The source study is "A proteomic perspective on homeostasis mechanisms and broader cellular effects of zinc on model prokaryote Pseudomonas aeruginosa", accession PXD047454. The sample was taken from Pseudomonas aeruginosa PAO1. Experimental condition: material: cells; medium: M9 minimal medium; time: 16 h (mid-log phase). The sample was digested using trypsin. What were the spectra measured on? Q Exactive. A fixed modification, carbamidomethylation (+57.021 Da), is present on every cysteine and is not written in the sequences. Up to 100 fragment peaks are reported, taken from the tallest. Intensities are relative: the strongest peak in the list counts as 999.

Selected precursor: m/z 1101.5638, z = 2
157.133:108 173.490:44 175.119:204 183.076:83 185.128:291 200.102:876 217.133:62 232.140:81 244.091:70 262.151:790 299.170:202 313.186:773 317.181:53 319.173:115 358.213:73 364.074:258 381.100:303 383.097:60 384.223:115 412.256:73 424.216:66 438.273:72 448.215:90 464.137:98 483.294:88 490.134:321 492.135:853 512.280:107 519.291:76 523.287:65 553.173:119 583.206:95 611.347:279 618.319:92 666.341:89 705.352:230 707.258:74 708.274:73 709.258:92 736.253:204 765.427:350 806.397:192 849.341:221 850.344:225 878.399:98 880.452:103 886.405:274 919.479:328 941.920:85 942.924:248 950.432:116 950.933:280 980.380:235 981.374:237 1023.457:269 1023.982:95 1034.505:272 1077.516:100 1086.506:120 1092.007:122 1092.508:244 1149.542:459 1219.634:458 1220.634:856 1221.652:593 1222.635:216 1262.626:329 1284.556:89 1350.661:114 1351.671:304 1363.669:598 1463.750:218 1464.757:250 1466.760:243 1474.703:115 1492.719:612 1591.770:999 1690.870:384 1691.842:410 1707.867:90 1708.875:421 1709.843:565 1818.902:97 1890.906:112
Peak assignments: 175.119 [y(1)]; 262.151 [y(2)]; 448.215 [y(4)]; 618.319 [y(6)]; 705.352 [y(7)]; 806.397 [y(8)]; 919.479 [y(9)]; 1034.505 [y(10)]; 1149.542 [y(11)]; 1262.626 [y(12)]; 1363.669 [y(13)]; 1492.719 [y(14)]; 1591.770 [y(15)]; 1818.902 [y(17)]; 200.102 [b(2)]; 313.186 [b(3)]; 384.223 [b(4)]; 512.280 [b(5)]; 611.347 [b(6)]; 1474.703 [y(14)-H2O]; 183.076 [b(2)-NH3]; 299.170 [int AQV]; 412.256 [int LAQV]
Candidates:
- AQLAQVVETLDDLTSGLADSR	very strong
Mods: none
Precursor error: -2.0 ppm
Explained intensity: 38%
Bond coverage: 17 of 20
Protein's organism: Pseudomonas aeruginosa
Observed mass: 2201.113 Da